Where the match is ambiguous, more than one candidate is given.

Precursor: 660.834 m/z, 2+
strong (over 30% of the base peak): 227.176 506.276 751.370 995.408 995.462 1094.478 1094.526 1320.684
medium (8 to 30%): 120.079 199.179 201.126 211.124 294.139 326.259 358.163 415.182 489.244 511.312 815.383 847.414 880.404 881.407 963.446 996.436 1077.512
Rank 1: ILVDENMPYAR, probability 99%
Mods: none | Monoisotopic mass: 1319.6544 Da | Share of listed intensity explained: 47% | Backbone bonds with an ion: 5 of 10 | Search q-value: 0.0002 | Organism: Escherichia coli | Order not shown by the fragments: N6-M7, P8-R11
Peak assignments:
- y_4+, 506.28
- y_6+, 751.37
- y_7+, 880.40
- y_8+, 995.41
- y_9+, 1094.48
- b_2+, 227.18
- b_7+, 815.38
- y_4-NH3+, 489.24
- a_2+, 199.18
- y_7+ iso1, 881.41

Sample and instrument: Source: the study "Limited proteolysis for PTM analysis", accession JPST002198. Cleaved with trypsin. Note that the instrument was TripleTOF 5600.